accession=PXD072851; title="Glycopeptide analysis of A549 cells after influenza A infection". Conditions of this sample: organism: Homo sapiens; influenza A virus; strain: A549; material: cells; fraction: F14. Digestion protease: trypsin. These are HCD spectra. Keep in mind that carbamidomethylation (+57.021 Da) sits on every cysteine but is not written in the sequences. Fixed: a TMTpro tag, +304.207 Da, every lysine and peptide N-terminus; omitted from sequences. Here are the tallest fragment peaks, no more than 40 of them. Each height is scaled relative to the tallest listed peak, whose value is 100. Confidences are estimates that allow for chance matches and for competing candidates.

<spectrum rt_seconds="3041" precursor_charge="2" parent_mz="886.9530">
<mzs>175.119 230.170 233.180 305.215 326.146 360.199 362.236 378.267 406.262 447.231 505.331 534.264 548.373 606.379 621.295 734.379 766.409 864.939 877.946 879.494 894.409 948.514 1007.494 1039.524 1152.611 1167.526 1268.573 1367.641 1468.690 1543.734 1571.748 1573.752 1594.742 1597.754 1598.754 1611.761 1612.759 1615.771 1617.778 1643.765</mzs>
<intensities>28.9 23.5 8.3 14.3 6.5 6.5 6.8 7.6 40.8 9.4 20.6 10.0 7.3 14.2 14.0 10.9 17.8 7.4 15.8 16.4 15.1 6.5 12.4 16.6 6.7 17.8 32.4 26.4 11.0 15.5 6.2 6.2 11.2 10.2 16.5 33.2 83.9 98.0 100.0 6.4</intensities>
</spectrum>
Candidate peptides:
1. TVTCLCLSSSGQR	very high, 99%
Mods: only the fixed ones
Molecular formula: C65[13C]7H126N20[15N]2O25S2
Calculated monoisotopic mass: 1771.8881 Da
Matched intensity: 43%
Cleavages seen: 11 of 12
Protein: U3 small nucleolar RNA-associated protein 15 homolog (UTP15, Q8TED0)
Position in protein: 250-262
Organism: Homo sapiens
Measured neutral mass: 1771.891 Da
Interpreted peaks: y(1)+ 175.119, tag ion 305.215, y(3)+ 360.199, a(1)+ 378.267, b(1)+ 406.262, y(4)+ 447.231, b(2)+ 505.331, y(5)+ 534.264, b(3)+ 606.379, y(6)+ 621.295, y(7)+ 734.379, b(4)+ 766.409, prec-H2O++ 877.946, b(5)+ 879.494, y(8)+ 894.409, y(9)+ 1007.494, b(6)+ 1039.524, b(7)+ 1152.611, y(10)+ 1167.526, y(11)+ 1268.573, y(12)+ 1367.641